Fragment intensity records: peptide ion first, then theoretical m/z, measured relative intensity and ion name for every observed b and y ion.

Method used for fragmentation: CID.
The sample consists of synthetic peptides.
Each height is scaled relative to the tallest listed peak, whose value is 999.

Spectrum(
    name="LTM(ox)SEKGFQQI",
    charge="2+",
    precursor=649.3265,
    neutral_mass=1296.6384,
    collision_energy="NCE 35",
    ions=[
    (215.139, 17, "b2"),
    (260.160, 108, "y2"),
    (360.706, 1, "y6++"),
    (362.174, 26, "b3"),
    (382.186, 1, "b7++"),
    (388.219, 44, "y3"),
    (425.227, 1, "y7++"),
    (449.206, 20, "b4"),
    (519.750, 75, "b9++"),
    (535.287, 18, "y4"),
    (542.261, 132, "y9++"),
    (578.249, 100, "b5"),
    (583.779, 999, "b10++"),
    (592.309, 119, "y5"),
    (592.784, 119, "y10++"),
    (706.344, 57, "b6"),
    (720.404, 96, "y6"),
    (763.365, 21, "b7"),
    (849.446, 32, "y7"),
    (910.434, 206, "b8"),
    (936.479, 135, "y8"),
    (1038.492, 409, "b9"),
    (1083.514, 56, "y9"),
    (1166.551, 16, "b10"),
    (1184.562, 2, "y10")
]
)

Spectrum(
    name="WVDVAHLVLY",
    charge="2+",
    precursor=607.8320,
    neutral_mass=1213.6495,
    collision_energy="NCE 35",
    ions=[
    (182.081, 111, "y1"),
    (286.155, 121, "b2"),
    (295.165, 494, "y2"),
    (354.677, 3, "b6++"),
    (358.211, 1, "y6++"),
    (394.234, 15, "y3"),
    (401.182, 48, "b3"),
    (407.745, 1, "y7++"),
    (411.219, 23, "b7++"),
    (460.753, 134, "b8++"),
    (500.250, 34, "b4"),
    (507.318, 24, "y4"),
    (514.792, 2, "y9++"),
    (517.295, 474, "b9++"),
    (571.287, 23, "b5"),
    (644.377, 38, "y5"),
    (708.346, 48, "b6"),
    (715.414, 83, "y6"),
    (814.482, 57, "y7"),
    (821.430, 87, "b7"),
    (920.499, 999, "b8"),
    (929.509, 496, "y8"),
    (1028.578, 24, "y9"),
    (1033.583, 574, "b9")
]
)

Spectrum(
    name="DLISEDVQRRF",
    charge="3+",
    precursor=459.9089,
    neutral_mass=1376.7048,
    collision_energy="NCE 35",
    ions=[
    (166.086, 257, "y1"),
    (229.118, 196, "b2"),
    (322.187, 15, "y2"),
    (342.202, 96, "b3"),
    (353.211, 35, "y5++"),
    (410.725, 57, "y6++"),
    (429.234, 181, "b4"),
    (475.246, 32, "y7++"),
    (478.288, 31, "y3"),
    (518.762, 536, "y8++"),
    (528.770, 29, "b9++"),
    (558.277, 44, "b5"),
    (575.304, 999, "y9++"),
    (606.347, 919, "y4"),
    (631.846, 13, "y10++"),
    (673.304, 3, "b6"),
    (705.415, 7, "y5"),
    (772.372, 12, "b7"),
    (820.442, 20, "y6")
]
)

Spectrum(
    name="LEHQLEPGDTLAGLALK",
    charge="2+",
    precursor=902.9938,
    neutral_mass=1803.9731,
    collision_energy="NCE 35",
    ions=[
    (260.197, 9, "y2"),
    (331.234, 17, "y3"),
    (380.193, 44, "b3"),
    (444.318, 7, "y4"),
    (501.340, 28, "y5"),
    (508.251, 123, "b4"),
    (510.243, 14, "b9++"),
    (528.308, 13, "y11++"),
    (572.377, 37, "y6"),
    (617.309, 37, "b11++"),
    (621.336, 233, "b5"),
    (649.372, 17, "y13++"),
    (652.828, 8, "b12++"),
    (681.338, 13, "b13++"),
    (685.461, 24, "y7"),
    (713.401, 21, "y14++"),
    (737.880, 35, "b14++"),
    (750.378, 635, "b6"),
    (773.399, 76, "b15++"),
    (781.930, 503, "y15++"),
    (786.508, 113, "y8"),
    (829.941, 88, "b16++"),
    (846.452, 17, "y16++"),
    (847.431, 32, "b7"),
    (958.557, 34, "y10"),
    (1019.479, 62, "b9"),
    (1055.609, 999, "y11"),
    (1120.527, 7, "b10"),
    (1184.652, 335, "y12"),
    (1233.611, 27, "b11"),
    (1297.736, 214, "y13"),
    (1304.648, 33, "b12"),
    (1361.670, 12, "b13"),
    (1425.795, 49, "y14"),
    (1474.754, 48, "b14"),
    (1545.791, 20, "b15"),
    (1562.854, 7, "y15"),
    (1658.875, 16, "b16"),
    (1691.896, 3, "y16")
]
)

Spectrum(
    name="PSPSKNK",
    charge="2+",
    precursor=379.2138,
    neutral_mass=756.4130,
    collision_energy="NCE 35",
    ions=[
    (147.113, 78, "y1"),
    (185.092, 378, "b2"),
    (249.140, 2, "b5++"),
    (261.156, 66, "y2"),
    (282.145, 6, "b3"),
    (287.171, 205, "y5++"),
    (306.161, 5, "b6++"),
    (330.687, 92, "y6++"),
    (369.177, 4, "b4"),
    (389.251, 7, "y3"),
    (476.283, 17, "y4"),
    (497.272, 65, "b5"),
    (573.336, 999, "y5"),
    (611.315, 61, "b6"),
    (660.367, 101, "y6")
]
)

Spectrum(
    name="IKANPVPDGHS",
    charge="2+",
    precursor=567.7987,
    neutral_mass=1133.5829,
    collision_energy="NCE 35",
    ions=[
    (242.186, 208, "b2"),
    (243.109, 44, "y2"),
    (256.609, 1, "y5++"),
    (300.130, 228, "y3"),
    (306.143, 1, "y6++"),
    (312.197, 4, "b6++"),
    (313.223, 88, "b3"),
    (354.669, 28, "y7++"),
    (415.157, 27, "y4"),
    (418.237, 1, "b8++"),
    (427.266, 209, "b4"),
    (447.209, 2, "y9++"),
    (511.257, 235, "y10++"),
    (512.210, 999, "y5"),
    (515.277, 832, "b10++"),
    (524.319, 206, "b5"),
    (611.278, 68, "y6"),
    (623.388, 543, "b6"),
    (708.331, 980, "y7"),
    (720.440, 18, "b7"),
    (822.374, 292, "y8"),
    (835.467, 506, "b8"),
    (892.489, 90, "b9"),
    (893.411, 937, "y9"),
    (1021.506, 5, "y10"),
    (1029.548, 2, "b10")
]
)